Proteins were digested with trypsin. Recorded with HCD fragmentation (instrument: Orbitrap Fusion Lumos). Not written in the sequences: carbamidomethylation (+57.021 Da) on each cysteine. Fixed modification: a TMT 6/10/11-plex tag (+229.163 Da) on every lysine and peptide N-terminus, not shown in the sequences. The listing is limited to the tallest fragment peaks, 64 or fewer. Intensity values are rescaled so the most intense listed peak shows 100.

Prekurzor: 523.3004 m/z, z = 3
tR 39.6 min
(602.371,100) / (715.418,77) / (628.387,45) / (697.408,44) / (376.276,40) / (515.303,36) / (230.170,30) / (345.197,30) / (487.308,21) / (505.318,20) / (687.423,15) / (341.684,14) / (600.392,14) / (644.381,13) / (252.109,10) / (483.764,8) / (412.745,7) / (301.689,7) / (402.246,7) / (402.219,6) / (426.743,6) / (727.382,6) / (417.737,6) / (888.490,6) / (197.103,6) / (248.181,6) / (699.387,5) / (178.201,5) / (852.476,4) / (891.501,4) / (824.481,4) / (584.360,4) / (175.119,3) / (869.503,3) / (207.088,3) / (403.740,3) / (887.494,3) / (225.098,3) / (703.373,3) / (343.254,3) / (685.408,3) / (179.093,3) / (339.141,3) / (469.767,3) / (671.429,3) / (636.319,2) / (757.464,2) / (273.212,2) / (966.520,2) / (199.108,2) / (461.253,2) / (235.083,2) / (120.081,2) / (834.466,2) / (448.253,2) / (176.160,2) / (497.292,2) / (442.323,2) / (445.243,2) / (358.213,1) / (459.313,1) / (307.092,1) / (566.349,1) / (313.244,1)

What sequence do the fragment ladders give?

A neutral mass of 1566.879 Da follows from the precursor at m/z 523.3004 with charge 3+.

Reading from the C-terminal end, the y series starts at water plus a proton (19.018):
y1 376.276: +357.258 = K(+229.16)
y2 505.318: +129.042 = E
y3 602.371: +97.053 = P
Last y ion to MH+: 965.52 = residues left unassigned

The b-ion series, read from the N-terminus, with a start of 1.007 (one proton):
b1 345.197: +344.190 = a mass that would fit D, after taking off the terminal +229.16
b2 402.219: +57.022 = G
b3 515.303: +113.084 = L/I
b4 628.387: +113.084 = L/I
b5 715.418: +87.031 = S
b6 852.476: +137.058 = H
b7 966.520: +114.044 = N
Delta mass, final b ion to full peptide (MH+ minus water): 583.36 = residues left unassigned

Partial sequence: <gap 344.190>GLLSHNPEK. Leu and Ile weigh the same, so both are written L.

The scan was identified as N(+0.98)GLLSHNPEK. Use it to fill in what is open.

(+229.16)-N(+0.98) accounts for the 344.190 gap (calc. 344.190).
Peptide mass: 1566.877 Da (calculated).

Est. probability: 99%
What each peak is:
197.103	internal SH-CO
207.088	internal SH-H2O
225.098	internal SH
230.170	tag ion
252.109	internal HN
301.689	y3++
339.141	internal SHN
345.197	b1
376.276	y1
402.219	b2
417.737	b6-H2O++
426.743	b6++
483.764	b7++
487.308	a3
497.292	b3-H2O
505.318	y2
515.303	b3
584.360	y3-H2O
600.392	a4
602.371	y3
628.387	b4
687.423	a5
697.408	b5-H2O
699.387	y4-NH3
715.418	b5
824.481	a6
834.466	b6-H2O
852.476	b6
966.520	b7